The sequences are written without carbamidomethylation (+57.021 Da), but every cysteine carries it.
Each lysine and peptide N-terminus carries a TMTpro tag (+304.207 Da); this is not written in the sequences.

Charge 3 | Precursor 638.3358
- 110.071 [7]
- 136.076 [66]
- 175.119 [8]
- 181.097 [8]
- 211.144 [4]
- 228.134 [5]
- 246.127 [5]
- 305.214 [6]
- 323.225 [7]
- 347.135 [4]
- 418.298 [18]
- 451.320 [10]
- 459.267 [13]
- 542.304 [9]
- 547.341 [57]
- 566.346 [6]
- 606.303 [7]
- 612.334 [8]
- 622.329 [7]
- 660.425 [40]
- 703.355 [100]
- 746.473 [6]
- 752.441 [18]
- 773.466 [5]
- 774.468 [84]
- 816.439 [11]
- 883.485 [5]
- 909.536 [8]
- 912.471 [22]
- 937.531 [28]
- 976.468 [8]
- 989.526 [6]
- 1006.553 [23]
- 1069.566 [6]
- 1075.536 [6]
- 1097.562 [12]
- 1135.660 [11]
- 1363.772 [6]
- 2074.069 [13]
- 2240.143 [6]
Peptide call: LELNYCIPM[Oxidation]GVQR
Match probability: 99%
Also possible: none found
Modified residues: oxidation on M9
Molecular formula: C77[13C]7H138N20[15N]2O24S2
Theoretical neutral mass: 1911.9871 Da
Explained intensity: 80%
Backbone bonds with an ion: 10 of 12
Protein match: Sorting and assembly machinery component 50 homolog (Samm50, Q6AXV4)
Position in protein: 440-452
Species: Rattus norvegicus
Precursor neutral mass: 1911.986 Da
Fragment ions:
| m/z | ion |
|---|---|
| 175.119 | y1 |
| 459.267 | y4 |
| 606.303 | y5 |
| 703.355 | y6 |
| 816.439 | y7 |
| 976.468 | y8 |
| 418.298 | b1 |
| 547.341 | b2 |
| 660.425 | b3 |
| 774.468 | b4 |
| 937.531 | b5 |
| 1097.562 | b6 |
| 542.304 | y5-64 |
| 752.441 | y7-64 |
| 912.471 | y8-64 |
| 1075.536 | y9-64 |
| 746.473 | a4 |
| 909.536 | a5 |
| 1069.566 | a6 |
| 211.144 | internal IP |
| 228.134 | internal LN |
| 136.076 | Imm-Y |
| 305.214 | tag ion |

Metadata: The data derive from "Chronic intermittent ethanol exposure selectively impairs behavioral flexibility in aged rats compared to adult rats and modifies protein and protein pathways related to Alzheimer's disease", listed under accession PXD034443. The sample was obtained from Rattus norvegicus. Conditions of this sample: material: hippocampus; time: aged (70 weeks old at start); tmt mix: ethanol gavage and water gavage rats; fraction: 6. Protease used: trypsin. The mass spectrometer used for acquisition was Q Exactive HF.